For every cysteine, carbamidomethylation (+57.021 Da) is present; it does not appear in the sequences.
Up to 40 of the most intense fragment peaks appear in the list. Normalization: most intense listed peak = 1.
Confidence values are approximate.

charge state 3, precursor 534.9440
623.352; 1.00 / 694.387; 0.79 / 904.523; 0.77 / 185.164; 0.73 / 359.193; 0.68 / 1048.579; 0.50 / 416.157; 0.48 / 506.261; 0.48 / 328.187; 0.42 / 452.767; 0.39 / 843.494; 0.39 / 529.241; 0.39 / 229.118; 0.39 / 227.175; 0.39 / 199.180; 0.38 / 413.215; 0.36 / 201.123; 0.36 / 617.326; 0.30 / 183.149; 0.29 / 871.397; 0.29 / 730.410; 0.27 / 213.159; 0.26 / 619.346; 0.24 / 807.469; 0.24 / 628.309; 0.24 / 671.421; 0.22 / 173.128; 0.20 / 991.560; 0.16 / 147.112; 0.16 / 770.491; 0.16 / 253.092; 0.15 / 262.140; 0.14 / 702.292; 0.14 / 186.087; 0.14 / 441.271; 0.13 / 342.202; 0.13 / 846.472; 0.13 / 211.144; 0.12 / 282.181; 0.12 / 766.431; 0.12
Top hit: DHYLVEGGLIFPDK (99%)
PTMs: none
Calculated monoisotopic mass: 1601.8090 Da
Explained intensity: 27%
Cleavages seen: 11 of 13
From protein: Protein arginine N-methyltransferase 1 (HMT1, P38074)
Position in protein: 152-165
Organism: Saccharomyces cerevisiae
Neutral mass: 1601.810 Da
Matched peaks:
y1+	147.11
b2+	253.09
y2+	262.14
int LVE	342.20
y3+	359.19
b3+	416.16
y4+	506.26
b4+	529.24
y5+	619.35
b5+	628.31
y8+	846.47
b8+	871.40

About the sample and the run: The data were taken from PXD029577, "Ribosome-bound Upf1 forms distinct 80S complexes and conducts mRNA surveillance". Material from Saccharomyces cerevisiae was analysed. RNase I-digested lysates; anti-FLAG immunopurification of ribosomes; sucrose cushion pelleting; short SDS-PAGE, in-gel trypsin digestion; nanoLC C18 reversed-phase, 60 min gradient; data-dependent HCD MS/MS on Orbitrap Fusion Lumos or Q Exactive. Protease used: trypsin.